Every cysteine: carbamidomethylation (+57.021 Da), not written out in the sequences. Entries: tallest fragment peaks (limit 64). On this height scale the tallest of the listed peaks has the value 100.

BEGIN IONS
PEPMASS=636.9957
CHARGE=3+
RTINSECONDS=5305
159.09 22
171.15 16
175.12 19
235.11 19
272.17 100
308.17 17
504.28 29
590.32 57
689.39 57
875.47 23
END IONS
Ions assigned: y(1) +R at 175.12; y(6) at 590.32; y(7) +V at 689.39; y(8) +W at 875.47; b(3) +GIH at 308.17; immonium W at 159.09
Rank 1: GIHAEPWDKWVSVATGR (0.90)
Calculated mass: 1907.9642 Da
Precursor error: +0.5 ppm
Cleavages seen: 5 of 16
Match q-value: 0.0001
Precursor neutral mass: 1907.965 Da
Order taken from the database: G1-H3, A4-K9, S12-G16

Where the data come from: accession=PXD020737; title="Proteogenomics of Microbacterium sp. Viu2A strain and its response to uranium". Taxon: Microbacterium sp. Recorded for this sample: strain: Viu2A. Proteins were digested with trypsin. The measurements were made on Q Exactive HF.